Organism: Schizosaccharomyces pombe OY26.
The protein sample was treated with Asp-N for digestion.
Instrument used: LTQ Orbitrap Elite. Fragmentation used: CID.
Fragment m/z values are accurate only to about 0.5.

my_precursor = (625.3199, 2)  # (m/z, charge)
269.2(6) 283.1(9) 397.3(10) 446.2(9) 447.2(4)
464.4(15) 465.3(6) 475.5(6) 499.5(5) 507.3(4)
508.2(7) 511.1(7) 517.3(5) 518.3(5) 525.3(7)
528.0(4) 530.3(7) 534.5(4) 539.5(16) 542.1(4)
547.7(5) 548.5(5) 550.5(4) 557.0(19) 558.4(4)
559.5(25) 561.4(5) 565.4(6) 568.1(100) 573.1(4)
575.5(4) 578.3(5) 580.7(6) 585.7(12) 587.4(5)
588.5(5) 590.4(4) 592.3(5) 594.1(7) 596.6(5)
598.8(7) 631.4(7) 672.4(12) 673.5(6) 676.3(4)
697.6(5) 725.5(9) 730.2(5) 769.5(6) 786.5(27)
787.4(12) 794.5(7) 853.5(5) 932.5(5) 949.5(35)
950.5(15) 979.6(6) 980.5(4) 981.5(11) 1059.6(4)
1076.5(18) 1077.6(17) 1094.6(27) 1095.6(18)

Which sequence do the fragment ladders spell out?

For the precursor at m/z 625.3199 in charge state 2+, the neutral mass is 1248.625 Da.

The y ions, taken from the C-terminus, build up from water plus a proton (19.018):
y2 269.2: +250.2 = possibly H + L/I, or S + Y (order not shown)
y3 397.3: +128.1 = K/Q
y4 525.3: +128.0 = K/Q
y5 672.4: +147.1 = F
y6 786.5: +114.1 = N
y7 949.5: +163.0 = Y
The whole peptide (MH+) lies 300.1 above the last y ion, matching possibly H + Y, or N + W (order not shown)

b-ion ladder, read starting at the N-terminus, from a single proton (1.007):
b 464.4: +463.4 = a stretch of undetermined residues
b 578.3: +113.9 = N
b 725.5: +147.2 = F
b 853.5: +128.0 = K/Q
b 981.5: +128.0 = K/Q
b 1094.6: +113.1 = L/I
Between the last b ion and the whole peptide (MH+ - H2O): 137.0 = H

The steps fix [300.1]YNF(K/Q)(K/Q)LH, where a mass stands for residues that they leave open. Read L as L or I.

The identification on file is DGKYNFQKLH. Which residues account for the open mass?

300.1: DGK, 300.143 by calculation
The peptide's calculated mass is 1248.625 Da.

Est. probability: 99%
Fragment annotation:
269.2  y2
283.1  b3-18
397.3  y3
446.2  b4-18
464.4  b4
465.3  b4 iso1
507.3  y4-18
508.2  y4-17
525.3  y4
539.5  y8(2+)
568.1  y9(2+)
578.3  b5
672.4  y5
673.5  y5 iso1
725.5  b6
769.5  y6-17
786.5  y6
787.4  y6 iso1
853.5  b7
932.5  y7-17
949.5  y7
950.5  y7 iso1
981.5  b8
1059.6  y8-18
1076.5  b9-18
1094.6  b9
1095.6  b9 iso1